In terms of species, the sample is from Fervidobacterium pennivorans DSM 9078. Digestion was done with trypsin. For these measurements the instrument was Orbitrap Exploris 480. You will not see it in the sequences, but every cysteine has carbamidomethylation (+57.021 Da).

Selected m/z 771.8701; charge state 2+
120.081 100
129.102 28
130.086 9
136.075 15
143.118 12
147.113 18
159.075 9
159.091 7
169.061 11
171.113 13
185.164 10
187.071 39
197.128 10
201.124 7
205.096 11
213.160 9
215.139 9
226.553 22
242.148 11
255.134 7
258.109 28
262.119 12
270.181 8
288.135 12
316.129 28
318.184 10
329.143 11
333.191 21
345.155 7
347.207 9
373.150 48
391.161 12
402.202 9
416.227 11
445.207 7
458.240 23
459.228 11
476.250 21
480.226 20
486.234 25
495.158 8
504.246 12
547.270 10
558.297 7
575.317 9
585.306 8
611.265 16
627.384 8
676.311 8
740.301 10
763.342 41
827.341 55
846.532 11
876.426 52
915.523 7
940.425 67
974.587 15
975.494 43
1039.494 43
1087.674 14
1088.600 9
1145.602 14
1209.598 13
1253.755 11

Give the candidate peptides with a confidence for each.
{"EGFGLVISEMM[+15.9949]WK": "fairly high, 95%"}

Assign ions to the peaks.
147.11: y1; 333.19: y2; 480.23: y3; 611.27: y4; 827.34: y6; 940.43: y7; 1039.49: y8; 1209.60: y10; 187.07: b2; 391.16: b4; 504.25: b5; 129.10: y1-H2O; 130.09: y1-NH3; 416.23: y3-CH4SO; 547.27: y4-CH4SO; 676.31: y5-CH4SO; 763.34: y6-CH4SO; 876.43: y7-CH4SO; 975.49: y8-CH4SO; 1145.60: y10-CH4SO; 169.06: b2-H2O; 316.13: b3-H2O; 373.15: b4-H2O; 486.23: b5-H2O; 585.31: b6-H2O; 159.08: a2; 476.25: a5; 143.12: internal GL-CO; 171.11: internal GL; 185.16: internal LV-CO; 201.12: internal IS; 205.10: internal GF; 213.16: internal LV; 262.12: internal GFG; 270.18: internal GLV; 495.16: internal SEMM[+15.9949]; 120.08: immonium F; 159.09: immonium W

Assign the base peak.
For m/z 120.081, the assignment is immonium F: the immonium ion of phenylalanine.

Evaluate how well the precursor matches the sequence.
m/z (calc) = 771.8702; error = -0.1 ppm.